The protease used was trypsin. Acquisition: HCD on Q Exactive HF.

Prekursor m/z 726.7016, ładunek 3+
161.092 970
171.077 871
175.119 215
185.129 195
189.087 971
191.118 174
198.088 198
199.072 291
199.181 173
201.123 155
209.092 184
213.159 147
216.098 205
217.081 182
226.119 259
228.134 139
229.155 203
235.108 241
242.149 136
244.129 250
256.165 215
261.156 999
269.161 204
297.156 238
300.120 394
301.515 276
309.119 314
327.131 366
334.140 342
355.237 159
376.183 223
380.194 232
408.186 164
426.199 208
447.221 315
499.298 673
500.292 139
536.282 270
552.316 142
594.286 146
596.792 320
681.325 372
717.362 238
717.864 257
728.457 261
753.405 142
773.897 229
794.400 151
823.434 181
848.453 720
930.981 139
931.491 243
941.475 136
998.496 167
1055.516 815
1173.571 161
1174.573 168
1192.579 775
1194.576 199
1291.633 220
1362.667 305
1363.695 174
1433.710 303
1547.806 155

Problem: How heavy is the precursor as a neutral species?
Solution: Taking the proton mass 1.00728 off the m/z and then multiplying by 3 gives 2177.083 Da.

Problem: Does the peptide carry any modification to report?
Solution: Negative.

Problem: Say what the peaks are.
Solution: a2 at 161.09, b2-H2O at 171.08, internal-IA at 185.13, b2 at 189.09, internal-GGT-H2O at 198.09, internal-SE-H2O at 199.07, internal-TV at 201.12, internal-VI at 213.16, internal-GGT at 216.10, internal-SE at 217.08, internal-SF at 235.11, internal-AAV at 242.15, y2-NH3 at 244.13, internal-IAA at 256.17, y2 at 261.16, b3-H2O at 300.12, internal-FAD at 334.14, internal-VIAA at 355.24, y3 at 376.18, y4 at 447.22, y5 at 594.29, y11^2 at 596.79, y6 at 681.33, y14^2 at 717.36, y14^2 isotope at 717.86, y15^2 at 773.90, y7 at 794.40, y16^2 at 823.43, y19^2 at 930.98, y19^2 isotope at 931.49, y8 at 941.48, y9 at 998.50, y10 at 1055.52, y11-H2O at 1174.57, y11 at 1192.58, y12 at 1291.63, y13 at 1362.67, y14 at 1433.71

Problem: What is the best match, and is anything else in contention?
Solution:
- TSEGGTVIAAVHGGFISFADNK [secure]

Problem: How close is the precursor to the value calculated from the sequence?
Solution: Calc. m/z 726.6990, error +3.5 ppm.

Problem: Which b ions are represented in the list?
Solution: b2.

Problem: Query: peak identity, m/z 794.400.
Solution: m/z 794.400: y7, the last 7 residues (ISFADNK), charge 1+.